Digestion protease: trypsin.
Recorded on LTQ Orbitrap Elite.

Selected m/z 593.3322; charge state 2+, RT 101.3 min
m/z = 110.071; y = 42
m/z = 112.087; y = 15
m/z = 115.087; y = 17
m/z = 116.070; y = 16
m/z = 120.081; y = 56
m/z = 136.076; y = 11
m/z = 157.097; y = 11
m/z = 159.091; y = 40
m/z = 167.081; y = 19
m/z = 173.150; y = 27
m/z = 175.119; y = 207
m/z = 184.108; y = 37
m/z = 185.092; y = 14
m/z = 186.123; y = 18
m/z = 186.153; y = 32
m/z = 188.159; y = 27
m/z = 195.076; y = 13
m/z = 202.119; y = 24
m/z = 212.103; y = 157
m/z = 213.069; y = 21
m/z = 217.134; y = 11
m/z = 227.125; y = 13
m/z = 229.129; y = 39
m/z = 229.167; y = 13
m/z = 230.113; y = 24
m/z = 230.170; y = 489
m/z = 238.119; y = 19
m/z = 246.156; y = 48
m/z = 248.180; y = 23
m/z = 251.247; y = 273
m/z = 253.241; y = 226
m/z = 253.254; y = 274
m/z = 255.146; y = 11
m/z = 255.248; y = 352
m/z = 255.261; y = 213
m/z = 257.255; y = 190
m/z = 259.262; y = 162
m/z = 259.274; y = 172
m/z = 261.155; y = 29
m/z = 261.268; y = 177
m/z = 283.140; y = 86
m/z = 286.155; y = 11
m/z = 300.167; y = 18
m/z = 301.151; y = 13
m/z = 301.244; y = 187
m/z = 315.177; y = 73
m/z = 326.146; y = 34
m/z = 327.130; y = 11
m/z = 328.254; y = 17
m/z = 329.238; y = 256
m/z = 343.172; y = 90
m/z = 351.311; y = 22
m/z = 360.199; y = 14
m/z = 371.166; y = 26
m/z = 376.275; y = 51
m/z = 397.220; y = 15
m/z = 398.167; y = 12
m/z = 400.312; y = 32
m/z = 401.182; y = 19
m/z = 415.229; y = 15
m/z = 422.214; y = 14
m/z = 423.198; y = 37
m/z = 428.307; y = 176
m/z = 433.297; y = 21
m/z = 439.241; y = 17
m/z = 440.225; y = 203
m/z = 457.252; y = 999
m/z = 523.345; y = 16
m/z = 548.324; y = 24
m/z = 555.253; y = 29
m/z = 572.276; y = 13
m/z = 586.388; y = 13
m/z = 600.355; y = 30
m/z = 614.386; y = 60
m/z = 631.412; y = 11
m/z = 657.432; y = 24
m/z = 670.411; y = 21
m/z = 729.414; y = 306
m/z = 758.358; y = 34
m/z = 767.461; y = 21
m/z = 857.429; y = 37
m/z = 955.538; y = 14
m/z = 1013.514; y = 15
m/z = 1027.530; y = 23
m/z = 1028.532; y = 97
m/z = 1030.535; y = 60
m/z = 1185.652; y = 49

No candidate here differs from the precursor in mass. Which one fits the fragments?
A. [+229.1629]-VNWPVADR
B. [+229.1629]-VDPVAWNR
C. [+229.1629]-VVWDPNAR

Option C, [+229.1629]-VVWDPNAR.

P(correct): 0.99
Ion assignments: imm. R-NH3 = 112.09, imm. W = 159.09, y1 = 175.12, int. PN-CO = 184.11, int. PN = 212.10, y4 2+ = 229.13, cleaved tag = 230.17, y2 = 246.16, int. PNA = 283.14, int. VW = 286.16, a1 = 301.24, int. DPN = 327.13, b1 = 329.24, y3-NH3 = 343.17, y3 = 360.20, y6-NH3 2+ = 371.17, int. DPNA = 398.17, a2 = 400.31, int. VWD = 401.18, b2 = 428.31, y4-H2O = 439.24, y4-NH3 = 440.23, y4 = 457.25, y5-NH3 = 555.25, y5 = 572.28, a3 = 586.39, b3 = 614.39, b4 = 729.41, y6 = 758.36, y7 = 857.43, prec = 1185.65